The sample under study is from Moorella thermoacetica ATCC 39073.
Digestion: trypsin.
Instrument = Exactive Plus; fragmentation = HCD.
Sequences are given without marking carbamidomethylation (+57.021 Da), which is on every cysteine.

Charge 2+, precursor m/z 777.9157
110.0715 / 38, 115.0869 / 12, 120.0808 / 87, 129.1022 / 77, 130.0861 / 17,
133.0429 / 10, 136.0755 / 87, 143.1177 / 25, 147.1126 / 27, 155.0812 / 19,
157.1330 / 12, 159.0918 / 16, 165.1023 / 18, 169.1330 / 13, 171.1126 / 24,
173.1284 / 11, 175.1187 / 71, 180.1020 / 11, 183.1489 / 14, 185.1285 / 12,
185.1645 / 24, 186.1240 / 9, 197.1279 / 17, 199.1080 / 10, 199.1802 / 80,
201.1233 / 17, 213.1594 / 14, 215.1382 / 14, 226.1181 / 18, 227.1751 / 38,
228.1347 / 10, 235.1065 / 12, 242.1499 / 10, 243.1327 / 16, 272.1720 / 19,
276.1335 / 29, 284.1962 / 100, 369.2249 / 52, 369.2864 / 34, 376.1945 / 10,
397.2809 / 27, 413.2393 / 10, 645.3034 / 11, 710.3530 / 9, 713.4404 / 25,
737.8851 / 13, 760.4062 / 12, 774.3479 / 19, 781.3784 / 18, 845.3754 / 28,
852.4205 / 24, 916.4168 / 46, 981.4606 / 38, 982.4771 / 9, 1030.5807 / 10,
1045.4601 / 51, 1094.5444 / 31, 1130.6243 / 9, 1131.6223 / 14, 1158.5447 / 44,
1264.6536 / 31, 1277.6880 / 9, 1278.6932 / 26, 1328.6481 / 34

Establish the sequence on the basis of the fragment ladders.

The precursor m/z of 777.9157 at charge 2+ translates to a neutral mass of 1553.817 Da.

y ions, from the C-terminus, starting at water plus a proton (19.018):
y1 175.1187: +156.1009 = R
y2 272.1720: +97.0533 = P
y3 369.2249: +97.0529 = P
y5 645.3034: +276.0785 = a gap, perhaps E + M(+15.99)
y6 774.3479: +129.0445 = E
y7 845.3754: +71.0275 = A
y8 916.4168: +71.0414 = A
y9 1045.4601: +129.0433 = E
y10 1158.5447: +113.0846 = L/I
y12 1328.6481: +170.1034 = a gap, perhaps A + V, or G + L/I
Final y -> MH+: 226.18 = tentatively L/I + L/I

b series, read from the N-terminus, starting from a proton (1.007):
b2 227.1751: +226.1678 = tentatively L/I + L/I
b3 284.1962: +57.0211 = G
b4 397.2809: +113.0847 = L/I

Putting the steps together: [gap 226.1678]GLLEAAE[gap 276.0785]PPR. This is not a full sequence. L is written for L/I.

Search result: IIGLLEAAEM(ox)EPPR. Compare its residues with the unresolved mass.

226.1678 = II (calculated 226.168)
276.0785 = M(ox)E (calculated 276.078)
Calculated mass 1553.812 Da; observed 1553.817 Da.

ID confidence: 0.99
Annotation: y1 at 175.12, a2 at 199.18, b2 at 227.18, y2 at 272.17, b3 at 284.20, y3 at 369.22, a4 at 369.29, b4 at 397.28, int. GLLE at 413.24, y5 at 645.30, y6 at 774.35, y7-CH4SO at 781.38, y7 at 845.38, y8-CH4SO at 852.42, y8 at 916.42, y9-CH4SO at 981.46, y9 at 1045.46, y10-CH4SO at 1094.54, y10 at 1158.54, y12-CH4SO at 1264.65, y12 at 1328.65